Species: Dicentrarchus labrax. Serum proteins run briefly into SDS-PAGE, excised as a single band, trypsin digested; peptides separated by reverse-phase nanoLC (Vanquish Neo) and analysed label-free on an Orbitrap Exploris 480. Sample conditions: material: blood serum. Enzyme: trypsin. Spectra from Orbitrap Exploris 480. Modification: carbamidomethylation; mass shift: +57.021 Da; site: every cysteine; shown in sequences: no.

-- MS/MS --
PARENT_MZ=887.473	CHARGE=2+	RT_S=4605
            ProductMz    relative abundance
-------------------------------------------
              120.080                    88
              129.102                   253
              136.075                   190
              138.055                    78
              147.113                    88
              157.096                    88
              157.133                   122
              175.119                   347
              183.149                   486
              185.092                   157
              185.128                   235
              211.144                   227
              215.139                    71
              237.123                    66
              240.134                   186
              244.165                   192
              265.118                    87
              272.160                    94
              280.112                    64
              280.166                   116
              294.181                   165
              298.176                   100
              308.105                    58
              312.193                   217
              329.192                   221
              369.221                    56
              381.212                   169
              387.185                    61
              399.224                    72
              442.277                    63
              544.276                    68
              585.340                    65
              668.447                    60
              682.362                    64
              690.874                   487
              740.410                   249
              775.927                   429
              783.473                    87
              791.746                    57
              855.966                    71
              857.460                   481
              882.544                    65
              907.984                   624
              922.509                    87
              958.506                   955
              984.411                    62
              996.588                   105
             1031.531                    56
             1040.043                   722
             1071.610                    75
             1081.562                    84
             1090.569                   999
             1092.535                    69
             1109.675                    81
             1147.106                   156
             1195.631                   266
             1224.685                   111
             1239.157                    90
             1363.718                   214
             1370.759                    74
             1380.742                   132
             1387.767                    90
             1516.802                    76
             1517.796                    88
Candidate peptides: {"EKEYDLNVDILLPGR": 0.90}
Formula: C79H128N20O26
Bond coverage: 11 of 14
Source protein: Complement component c3-1 (C3, F8R8R0)
Protein positions: 1276-1290
Organism: Dicentrarchus labrax
Neutral mass: 1772.931 Da
Peaks accounted for:
175.119	y1 +R
329.192	y3 +PG
442.277	y4 +L
668.447	y6 +IL
783.473	y7 +D
882.544	y8 +V
996.588	y9 +N
1109.675	y10 +L
1224.685	y11 +D
1387.767	y12 +Y
1516.802	y13 +E
387.185	b3 +EKE
240.134	b2-H2O
136.075	imm(Y)
1517.796	y13 isotope